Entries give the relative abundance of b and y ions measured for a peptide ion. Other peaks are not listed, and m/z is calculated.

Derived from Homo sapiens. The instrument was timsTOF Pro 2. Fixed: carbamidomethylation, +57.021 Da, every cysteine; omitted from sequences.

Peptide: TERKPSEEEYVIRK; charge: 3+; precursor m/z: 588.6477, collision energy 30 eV
303.214, 552 "y2"
414.714, 999 "b7++"
416.298, 766 "y3"
479.235, 374 "b8++"
515.294, 515 "b4"
515.366, 741 "y4"
533.282, 729 "y8++"
543.757, 766 "b9++"
612.346, 380 "b5"
625.288, 748 "b10++"
625.325, 552 "y10++"
674.823, 852 "b11++"
678.430, 643 "y5"
699.378, 251 "b6"
731.365, 165 "b12++"
767.423, 515 "y12++"
807.472, 466 "y6"
828.421, 251 "b7"
936.515, 552 "y7"
957.464, 306 "b8"
1065.557, 460 "y8"
1152.589, 423 "y9"

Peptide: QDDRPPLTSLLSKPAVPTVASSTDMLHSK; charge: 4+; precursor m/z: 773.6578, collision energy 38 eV
505.749, 378 "b9++"
562.291, 999 "b10++"
615.328, 615 "y5"
687.340, 621 "y13++"
730.355, 295 "y6"
774.923, 525 "b14++"
820.919, 672 "y16++"
831.403, 384 "y7"
859.975, 826 "b16++"
928.483, 679 "y18++"
1005.467, 500 "y9"
1076.504, 461 "y10"
1323.690, 506 "b12"

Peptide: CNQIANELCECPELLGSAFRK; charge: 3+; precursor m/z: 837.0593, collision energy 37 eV
275.081, 164 "b2"
333.190, 841 "y6++"
403.139, 803 "b3"
516.224, 468 "b4"
559.322, 519 "y10++"
587.261, 847 "b5"
608.352, 619 "y5"
639.337, 670 "y11++"
665.373, 613 "y6"
701.304, 386 "b6"
703.858, 183 "y12++"
778.457, 752 "y7"
830.346, 639 "b7"
891.541, 600 "y8"
904.937, 563 "y15++"
943.430, 335 "b8"
961.959, 632 "y16++"
997.477, 999 "y17++"
1054.019, 999 "y18++"
1117.636, 487 "y10"
1118.048, 474 "y19++"
1175.070, 373 "y20++"

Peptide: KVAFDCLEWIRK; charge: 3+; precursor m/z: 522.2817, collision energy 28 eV
303.214, 513 "y2"
366.214, 492 "y5++"
416.298, 445 "y3"
422.756, 481 "y6++"
502.771, 643 "y7++"
561.303, 455 "b5"
602.377, 570 "y4"
633.819, 622 "y9++"
669.337, 920 "y10++"
718.871, 999 "y11++"
721.334, 282 "b6"
731.420, 607 "y5"
834.418, 528 "b7"
844.504, 330 "y6"

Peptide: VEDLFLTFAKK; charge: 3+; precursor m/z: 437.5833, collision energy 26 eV
344.145, 505 "b3"
346.245, 999 "y3"
427.760, 517 "y7++"
457.229, 379 "b4"
493.313, 344 "y4"
541.816, 930 "y9++"
594.361, 494 "y5"
606.337, 833 "y10++"
854.513, 431 "y7"
967.598, 419 "y8"

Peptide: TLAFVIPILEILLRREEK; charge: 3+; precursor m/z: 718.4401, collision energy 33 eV
215.139, 689 "b2"
286.176, 426 "b3"
433.245, 447 "b4"
532.313, 331 "b5"
645.397, 347 "b6"
706.435, 583 "y11++"
717.400, 347 "y5"
754.962, 720 "y12++"
797.011, 279 "b14++"
811.504, 747 "y13++"
861.038, 110 "y14++"
934.572, 894 "y15++"
970.091, 999 "y16++"
1026.633, 247 "y17++"

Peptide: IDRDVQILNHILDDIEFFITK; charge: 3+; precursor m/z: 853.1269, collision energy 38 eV
328.194, 829 "y5++"
599.315, 313 "b5"
727.373, 294 "b6"
802.920, 468 "y13++"
830.936, 317 "b14++"
840.457, 249 "b7"
859.462, 999 "y14++"
887.478, 396 "b15++"
916.004, 580 "y15++"
953.541, 434 "b8"
980.033, 358 "y16++"
1029.567, 332 "y17++"
1317.727, 41 "b11"

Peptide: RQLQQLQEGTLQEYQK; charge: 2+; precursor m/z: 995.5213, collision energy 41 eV
438.235, 424 "y3"
695.336, 295 "y5"
808.420, 999 "y6"
966.489, 647 "y8"
1024.553, 446 "b8"

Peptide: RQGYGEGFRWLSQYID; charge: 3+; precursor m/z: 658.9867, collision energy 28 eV
247.129, 162 "y2"
342.188, 110 "b3"
346.162, 118 "b6++"
374.672, 72 "b7++"
410.192, 92 "y3"
448.206, 102 "b8++"
505.252, 26 "b4"
526.257, 82 "b9++"
538.251, 40 "y4"
562.273, 104 "b5"
619.297, 85 "b10++"
625.283, 132 "y5"
675.839, 146 "b11++"
691.316, 96 "b6"
719.355, 79 "b12++"
735.854, 110 "y12++"
748.337, 43 "b7"
783.384, 999 "b13++"
864.916, 816 "b14++"
921.458, 146 "b15++"
1080.547, 33 "y8"